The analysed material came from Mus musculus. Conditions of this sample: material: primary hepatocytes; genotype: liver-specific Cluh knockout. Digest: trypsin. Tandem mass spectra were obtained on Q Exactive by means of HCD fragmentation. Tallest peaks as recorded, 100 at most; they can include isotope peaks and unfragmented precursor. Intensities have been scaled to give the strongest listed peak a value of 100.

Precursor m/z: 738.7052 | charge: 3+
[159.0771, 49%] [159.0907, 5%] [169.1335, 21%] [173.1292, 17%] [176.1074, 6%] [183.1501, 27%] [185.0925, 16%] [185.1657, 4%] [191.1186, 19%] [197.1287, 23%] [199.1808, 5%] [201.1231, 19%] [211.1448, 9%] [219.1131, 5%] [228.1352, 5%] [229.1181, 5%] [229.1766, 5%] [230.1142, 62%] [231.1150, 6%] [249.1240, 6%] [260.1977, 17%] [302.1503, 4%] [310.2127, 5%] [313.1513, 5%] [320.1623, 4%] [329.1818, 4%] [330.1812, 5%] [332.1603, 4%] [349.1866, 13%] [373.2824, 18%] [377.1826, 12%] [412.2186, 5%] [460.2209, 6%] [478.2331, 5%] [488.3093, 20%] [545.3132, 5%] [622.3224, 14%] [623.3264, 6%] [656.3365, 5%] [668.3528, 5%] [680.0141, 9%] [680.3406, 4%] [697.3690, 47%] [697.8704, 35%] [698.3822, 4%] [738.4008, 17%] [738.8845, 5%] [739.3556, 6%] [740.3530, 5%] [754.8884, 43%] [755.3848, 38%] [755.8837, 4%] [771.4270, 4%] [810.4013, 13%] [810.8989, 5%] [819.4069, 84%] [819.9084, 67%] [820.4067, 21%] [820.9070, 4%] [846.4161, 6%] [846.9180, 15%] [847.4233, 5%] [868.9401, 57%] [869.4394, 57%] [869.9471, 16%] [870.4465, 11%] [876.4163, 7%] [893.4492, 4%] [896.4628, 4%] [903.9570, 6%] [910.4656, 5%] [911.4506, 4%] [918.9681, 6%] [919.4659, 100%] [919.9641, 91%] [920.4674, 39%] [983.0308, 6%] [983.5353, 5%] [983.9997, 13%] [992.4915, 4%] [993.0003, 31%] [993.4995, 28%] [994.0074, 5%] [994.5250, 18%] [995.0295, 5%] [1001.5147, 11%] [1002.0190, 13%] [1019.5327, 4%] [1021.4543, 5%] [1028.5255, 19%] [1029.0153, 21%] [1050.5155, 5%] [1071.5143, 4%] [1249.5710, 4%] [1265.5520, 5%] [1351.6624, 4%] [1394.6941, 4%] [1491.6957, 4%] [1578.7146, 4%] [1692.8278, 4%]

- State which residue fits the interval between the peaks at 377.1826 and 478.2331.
  The spacing comes out at 101.0505. That corresponds to threonine (T), residue mass 101.0477.

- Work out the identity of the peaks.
  y(16)++ (919.4659) | y(16)++ 13C (919.9641) | y(14)++ (819.4069) | y(14)++ 13C (819.9084) | b(3)+ (230.1142) | y(15)++ (868.9401) | y(15)++ 13C (869.4394) | b(2)+ (159.0771) | y(12)++ (697.3690) | y(13)++ (754.8884) | y(16)++ 13C2 (920.4674) | y(13)++ 13C (755.3848) | y(12)++ 13C (697.8704) | y(17)++ (993.0003) | y(17)++ 13C (993.4995) | y(14)++ 13C2 (820.4067) | y(4)+ (488.3093) | int(AF-CO) (191.1186) | y(18)++ (1028.5255) | int(TV) (201.1231) | y(3)+ (373.2824) | int(TV-CO) (173.1292) | y(2)+ (260.1977) | y(15)++ 13C2 (869.9471) | a(4)+ (349.1866) | y(14)-H2O++ (810.4013) | y(17)-H2O++ (983.9997) | b(4)+ (377.1826) | y(15)++ 13C3 (870.4465) | int(FT-H2O) (231.1150) | int(FT) (249.1240) | b(5)-H2O+ (460.2209) | y(16)-H2O++ (910.4656) | int(VE) (229.1181) | b(5)+ (478.2331) | int(AF) (219.1131) | y(14)-H2O++ 13C (810.8989) | y(17)++ 13C2 (994.0074) | int(AFT-H2O) (302.1503) | int(AFT) (320.1623) | y(14)++ 13C3 (820.9070) | y(13)++ 13C2 (755.8837)

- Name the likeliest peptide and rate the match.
  SAAFTVEN[+0.9840]GSTIRFEDDLIK (98%)

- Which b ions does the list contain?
  b2, b3, b4 and b5.

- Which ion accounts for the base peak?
  The peak at m/z 919.4659 is assigned to y(16)++, which represents the last 16 residues (TVENGSTIRFEDDLIK), charge 2+.

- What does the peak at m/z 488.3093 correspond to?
  Ion: y(4)+. m/z: 488.3093. Corresponds to the last 4 residues (DLIK), charge 1+.

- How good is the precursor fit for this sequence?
  The m/z should be 738.7023 in theory, so the error is +3.9 ppm.